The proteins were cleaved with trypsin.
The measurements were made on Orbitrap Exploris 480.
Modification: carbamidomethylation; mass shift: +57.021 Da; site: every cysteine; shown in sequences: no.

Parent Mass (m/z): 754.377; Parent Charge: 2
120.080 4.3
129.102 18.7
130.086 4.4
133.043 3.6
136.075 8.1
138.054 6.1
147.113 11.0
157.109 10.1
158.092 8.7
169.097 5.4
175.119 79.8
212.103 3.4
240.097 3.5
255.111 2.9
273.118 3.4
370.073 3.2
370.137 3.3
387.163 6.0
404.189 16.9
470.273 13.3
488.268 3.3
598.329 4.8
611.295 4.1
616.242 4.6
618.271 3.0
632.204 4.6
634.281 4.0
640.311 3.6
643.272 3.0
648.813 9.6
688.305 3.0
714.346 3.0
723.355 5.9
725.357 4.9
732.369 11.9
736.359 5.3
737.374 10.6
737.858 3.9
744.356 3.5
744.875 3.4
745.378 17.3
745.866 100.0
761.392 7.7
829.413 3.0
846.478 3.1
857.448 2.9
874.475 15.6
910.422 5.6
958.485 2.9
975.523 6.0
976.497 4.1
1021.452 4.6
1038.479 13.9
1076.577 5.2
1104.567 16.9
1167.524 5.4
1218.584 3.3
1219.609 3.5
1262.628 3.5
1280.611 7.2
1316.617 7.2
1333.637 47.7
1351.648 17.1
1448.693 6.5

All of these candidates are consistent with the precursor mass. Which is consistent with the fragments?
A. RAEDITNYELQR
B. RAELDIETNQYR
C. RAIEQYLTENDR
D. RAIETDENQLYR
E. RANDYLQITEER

C = RAIEQYLTENDR.

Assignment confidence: 99%
Ion assignments: 136.075 is imm. Y | 157.109 is y1-H2O | 158.092 is y1-NH3 | 175.119 is y1 | 273.118 is y2-NH3 | 387.163 is y3-NH3 | 404.189 is y3 | 470.273 is b4 | 488.268 is b8^2 | 598.329 is b5 | 634.281 is y5 | 744.356 is b6-NH3 | 745.378 is parent-H2O^2 | 745.866 is parent-NH3^2 | 761.392 is b6 | 846.478 is a7 | 857.448 is b7-NH3 | 874.475 is b7 | 910.422 is y7 | 958.485 is b8-NH3 | 975.523 is b8 | 1021.452 is y8-NH3 | 1038.479 is y8 | 1076.577 is a9 | 1104.567 is b9 | 1167.524 is y9 | 1280.611 is y10 | 1316.617 is b11-NH3 | 1333.637 is b11 | 1351.648 is y11